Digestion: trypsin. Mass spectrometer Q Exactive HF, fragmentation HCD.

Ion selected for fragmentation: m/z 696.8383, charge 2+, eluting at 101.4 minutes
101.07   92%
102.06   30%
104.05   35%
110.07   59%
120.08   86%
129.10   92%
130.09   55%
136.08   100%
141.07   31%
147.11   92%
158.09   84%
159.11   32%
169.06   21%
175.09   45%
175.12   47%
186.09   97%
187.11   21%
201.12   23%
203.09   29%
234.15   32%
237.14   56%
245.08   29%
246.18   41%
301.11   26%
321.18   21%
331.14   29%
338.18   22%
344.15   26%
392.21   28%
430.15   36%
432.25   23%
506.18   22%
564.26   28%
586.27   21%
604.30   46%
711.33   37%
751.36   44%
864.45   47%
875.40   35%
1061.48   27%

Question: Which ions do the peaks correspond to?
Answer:
| m/z | ion |
|---|---|
| 147.11 | y1 +K |
| 246.18 | y2 +V |
| 432.25 | y4 +AD |
| 604.30 | y6 +GD |
| 751.36 | y7 +F |
| 864.45 | y8 +L |
| 186.09 | b2 +NA |
| 301.11 | b3 +D |
| 430.15 | b4 +E |
| 129.10 | y1-H2O |
| 130.09 | y1-NH3 |
| 169.06 | b2-NH3 |
| 158.09 | a2 |
| 344.15 | DEV internal |
| 102.06 | imm(E) |
| 120.08 | imm(F) |

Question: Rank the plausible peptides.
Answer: NADEVLFGDADVK - 0.99

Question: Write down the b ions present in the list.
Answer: b2, b3 and b4.

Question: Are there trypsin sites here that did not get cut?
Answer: No missed cleavages.